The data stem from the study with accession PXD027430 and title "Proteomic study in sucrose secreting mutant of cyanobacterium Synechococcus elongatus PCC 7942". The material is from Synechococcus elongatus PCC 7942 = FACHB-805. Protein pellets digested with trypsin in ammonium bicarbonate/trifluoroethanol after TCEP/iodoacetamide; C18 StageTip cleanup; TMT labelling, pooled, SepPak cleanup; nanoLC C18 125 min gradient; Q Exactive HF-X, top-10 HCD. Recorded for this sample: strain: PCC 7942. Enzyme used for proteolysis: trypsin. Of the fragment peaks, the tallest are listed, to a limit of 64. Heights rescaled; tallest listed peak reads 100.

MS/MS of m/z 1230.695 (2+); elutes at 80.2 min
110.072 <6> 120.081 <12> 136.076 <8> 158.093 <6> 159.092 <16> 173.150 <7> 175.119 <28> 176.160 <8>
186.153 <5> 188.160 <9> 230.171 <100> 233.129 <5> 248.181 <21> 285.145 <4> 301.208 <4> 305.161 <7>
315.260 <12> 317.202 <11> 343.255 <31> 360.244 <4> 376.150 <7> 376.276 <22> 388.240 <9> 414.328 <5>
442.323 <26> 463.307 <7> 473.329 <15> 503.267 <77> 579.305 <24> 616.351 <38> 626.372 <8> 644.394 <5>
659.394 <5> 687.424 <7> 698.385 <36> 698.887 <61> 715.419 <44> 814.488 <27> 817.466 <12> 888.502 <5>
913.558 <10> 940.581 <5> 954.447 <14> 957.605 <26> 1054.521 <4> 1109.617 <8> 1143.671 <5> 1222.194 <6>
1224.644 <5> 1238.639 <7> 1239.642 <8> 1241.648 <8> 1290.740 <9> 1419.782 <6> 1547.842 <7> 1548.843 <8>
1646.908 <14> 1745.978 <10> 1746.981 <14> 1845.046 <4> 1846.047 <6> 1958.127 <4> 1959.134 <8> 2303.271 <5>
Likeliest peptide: [TMT6plex]-SADLVVVQEFADQISRPK[TMT6plex], probability 0.99
Modified residues: a TMT 6/10/11-plex tag on the N-terminus and a TMT 6/10/11-plex tag on K18
Elemental formula: C104[13C]8H184N26[15N]2O33
Bonds covered: 13 of 17
Protein: Large ribosomal subunit protein uL4 (rplD, Q31L08)
Location: 118-135
Species: Synechococcus elongatus
Order not fixed by the main ion series: A11-D12, Q13-R16
Matched peaks:
120.081 → immonium F
230.171 → cleaved tag
317.202 → b1
360.244 → a2
376.276 → y1
388.240 → b2
473.329 → y2
503.267 → b3
616.351 → b4
687.424 → a5
715.419 → b5
814.488 → b6
913.558 → b7
940.581 → y6-17
957.605 → y6
1143.671 → y8
1222.194 → prec-17^2
1290.740 → y9
1419.782 → y10
1547.842 → y11
1548.843 → y11 M+1
1646.908 → y12
1745.978 → y13
1746.981 → y13 M+1
1845.046 → y14
1846.047 → y14 M+1
1958.127 → y15
1959.134 → y15 M+1